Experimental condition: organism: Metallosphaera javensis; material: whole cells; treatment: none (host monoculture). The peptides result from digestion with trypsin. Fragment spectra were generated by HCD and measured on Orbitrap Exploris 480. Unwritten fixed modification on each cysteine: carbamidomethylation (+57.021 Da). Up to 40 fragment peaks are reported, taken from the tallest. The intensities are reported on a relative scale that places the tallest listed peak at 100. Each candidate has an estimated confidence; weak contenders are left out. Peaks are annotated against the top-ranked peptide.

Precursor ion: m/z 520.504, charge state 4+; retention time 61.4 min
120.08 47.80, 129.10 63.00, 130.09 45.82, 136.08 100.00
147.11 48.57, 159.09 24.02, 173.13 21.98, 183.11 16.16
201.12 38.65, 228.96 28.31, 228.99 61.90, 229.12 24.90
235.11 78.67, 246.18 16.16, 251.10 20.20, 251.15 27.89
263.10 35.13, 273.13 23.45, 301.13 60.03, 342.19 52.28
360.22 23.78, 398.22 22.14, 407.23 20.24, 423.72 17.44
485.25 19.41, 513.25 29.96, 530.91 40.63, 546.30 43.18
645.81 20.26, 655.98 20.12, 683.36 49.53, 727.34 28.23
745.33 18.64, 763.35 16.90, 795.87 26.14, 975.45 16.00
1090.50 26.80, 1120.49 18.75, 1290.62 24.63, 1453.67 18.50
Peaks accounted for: 120.08 is immonium F; 129.10 is y1-H2O; 130.09 is y1-NH3; 136.08 is immonium Y; 147.11 is y1; 159.09 is immonium W; 201.12 is a2; 229.12 is b2; 235.11 is internal DF-CO; 246.18 is y2; 251.10 is internal YS; 251.15 is internal LH; 263.10 is internal DF; 273.13 is internal HY-CO; 301.13 is internal HY; 342.19 is y5(2+); 360.22 is y3; 398.22 is internal FLH; 423.72 is y6(2+); 513.25 is internal DFLH; 530.91 is y12(3+); 546.30 is y4; 645.81 is y10(2+); 655.98 is y15(3+); 683.36 is y5; 727.34 is y11(2+); 795.87 is y12(2+); 975.45 is y7; 1090.50 is y8; 1290.62 is y10; 1453.67 is y11
Proposed peptide: IDFLHYSIDEYHWNVK (prob. 0.99)
Bonds covered: 13 of 15; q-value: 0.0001; Neutral mass: 2077.987 Da